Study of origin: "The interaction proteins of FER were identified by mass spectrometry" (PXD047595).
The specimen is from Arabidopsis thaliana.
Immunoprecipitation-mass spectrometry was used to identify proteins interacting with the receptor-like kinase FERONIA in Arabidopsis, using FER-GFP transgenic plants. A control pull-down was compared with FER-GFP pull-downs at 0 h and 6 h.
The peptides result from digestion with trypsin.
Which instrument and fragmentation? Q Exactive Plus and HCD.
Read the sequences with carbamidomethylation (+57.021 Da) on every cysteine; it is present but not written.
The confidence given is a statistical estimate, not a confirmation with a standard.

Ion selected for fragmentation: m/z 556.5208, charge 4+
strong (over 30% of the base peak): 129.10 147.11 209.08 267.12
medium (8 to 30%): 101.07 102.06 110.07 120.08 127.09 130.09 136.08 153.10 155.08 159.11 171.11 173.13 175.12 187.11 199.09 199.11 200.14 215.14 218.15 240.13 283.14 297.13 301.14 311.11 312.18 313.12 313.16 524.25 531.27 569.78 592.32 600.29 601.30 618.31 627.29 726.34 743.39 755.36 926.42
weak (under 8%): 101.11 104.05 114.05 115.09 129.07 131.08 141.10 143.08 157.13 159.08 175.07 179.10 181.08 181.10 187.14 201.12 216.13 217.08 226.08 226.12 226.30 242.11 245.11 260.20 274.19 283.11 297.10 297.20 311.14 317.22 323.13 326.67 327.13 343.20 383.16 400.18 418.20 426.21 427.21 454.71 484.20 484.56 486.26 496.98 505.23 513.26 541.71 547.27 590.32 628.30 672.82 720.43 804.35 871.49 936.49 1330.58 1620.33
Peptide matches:
  KSDSLSPGPTDSDTDKSSTVAK, probability 99%
Monoisotopic mass: 2222.0550 Da
Explained intensity: 37%
Cleavages seen: 13 of 21
Measured neutral mass: 2222.054 Da
Order taken from the database: K1-S2, D3-S4, P7-G8, P9-T10, S12-D13, T14-D15, S17-T19
Fragment matches:
mz,ion
101.11,a1
129.10,y1-H2O
130.09,y1-NH3
147.11,y1
159.11,y3²⁺
199.11,b2-NH3
200.14,y2-H2O
201.12,y2-NH3
216.13,b2
218.15,y2
242.11,int SPG
301.14,b6-NH3²⁺
317.22,y3
400.18,b4-H2O
418.20,b4
426.21,b9-H2O²⁺
484.56,y14³⁺
513.26,b5-H2O
531.27,b5
569.78,y11²⁺
592.32,y6
600.29,b6-H2O
618.31,b6
627.29,y12²⁺
720.43,y7
726.34,y14²⁺
755.36,b8-NH3
936.49,y9